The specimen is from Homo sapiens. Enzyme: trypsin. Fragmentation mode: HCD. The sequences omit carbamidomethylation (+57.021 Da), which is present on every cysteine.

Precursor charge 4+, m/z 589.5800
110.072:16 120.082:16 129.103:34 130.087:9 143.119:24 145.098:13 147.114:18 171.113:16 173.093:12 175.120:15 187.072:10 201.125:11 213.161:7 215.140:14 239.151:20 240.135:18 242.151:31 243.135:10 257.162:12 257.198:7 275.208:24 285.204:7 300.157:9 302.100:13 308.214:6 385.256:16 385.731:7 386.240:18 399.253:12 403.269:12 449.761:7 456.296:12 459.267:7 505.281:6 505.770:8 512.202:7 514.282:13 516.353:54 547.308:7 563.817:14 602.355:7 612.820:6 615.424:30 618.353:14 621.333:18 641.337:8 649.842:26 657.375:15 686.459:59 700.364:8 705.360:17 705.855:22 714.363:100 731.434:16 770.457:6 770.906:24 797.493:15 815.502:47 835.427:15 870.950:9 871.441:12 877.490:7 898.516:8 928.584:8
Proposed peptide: RKKEDLQEVDGEIEAVLQKK
Confidence: 0.99
Modified residues: none | Monoisotopic mass: 2354.2805 Da | Precursor error: +4.4 ppm | Matched intensity: 79% | Residues whose order the peaks leave open: R1-K2, K3-D5
Matched peaks:
129.103	y1-H2O
130.087	y1-NH3
143.119	int(AV-CO)
147.114	y1
171.113	int(AV)
187.072	int(GE)
213.161	int(VL)
215.140	int(EI-CO)
242.151	int(LQ)
243.135	int(EI)
257.162	int(QK)
257.198	y2-H2O
275.208	y2
285.204	b2
300.157	int(GEI)
302.100	int(DGE)
308.214	y5^2
385.256	y3-H2O
385.731	b6^2
386.240	y3-NH3
399.253	y7-H2O^2
403.269	y3
449.761	b7^2
505.281	b8-H2O^2
505.770	b8-NH3^2
514.282	b8^2
516.353	y4
563.817	b9^2
612.820	b10-NH3^2
615.424	y5
621.333	b10^2
649.842	b11^2
657.375	b5
686.459	y6
705.360	b12-H2O^2
705.855	b12-NH3^2
714.363	b12^2
770.457	b6
770.906	b13^2
797.493	y7-H2O
815.502	y7
835.427	b14^2
870.950	b15^2
898.516	b7
928.584	y8